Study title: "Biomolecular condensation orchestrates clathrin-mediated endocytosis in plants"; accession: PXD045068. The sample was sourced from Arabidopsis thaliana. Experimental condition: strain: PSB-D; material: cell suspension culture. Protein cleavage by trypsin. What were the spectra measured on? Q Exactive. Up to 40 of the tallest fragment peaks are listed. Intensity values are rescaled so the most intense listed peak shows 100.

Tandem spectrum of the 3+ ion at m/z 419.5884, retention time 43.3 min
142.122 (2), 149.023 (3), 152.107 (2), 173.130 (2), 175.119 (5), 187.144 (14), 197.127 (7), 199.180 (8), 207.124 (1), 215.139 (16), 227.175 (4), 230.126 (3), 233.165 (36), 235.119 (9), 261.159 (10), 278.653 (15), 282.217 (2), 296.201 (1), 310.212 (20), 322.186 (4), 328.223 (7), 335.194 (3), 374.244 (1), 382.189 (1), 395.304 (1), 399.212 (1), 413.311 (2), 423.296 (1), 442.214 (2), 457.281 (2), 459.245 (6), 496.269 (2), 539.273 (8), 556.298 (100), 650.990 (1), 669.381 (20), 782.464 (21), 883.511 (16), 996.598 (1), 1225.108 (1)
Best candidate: FLLTLIPHFR (confidence 99%)
Modifications: none | Mass error: -0.6 ppm | Matched intensity: 94% | Order taken from the database: F1-L2
Identified fragments: y1 175.12; internal-LT-CO 187.14; internal-LT-H2O 197.13; internal-LL-CO 199.18; internal-PH-CO 207.12; internal-LT 215.14; internal-LL 227.18; y3++ 230.13; a2 233.17; internal-PH 235.12; b2 261.16; y4++ 278.65; internal-LLT-H2O 310.21; y2 322.19; internal-LLT 328.22; y5++ 335.19; b3 374.24; internal-PHF 382.19; y3-NH3 442.21; b4-H2O 457.28; y3 459.25; y4-NH3 539.27; y4 556.30; y5 669.38; y6 782.46; y7 883.51; y8 996.60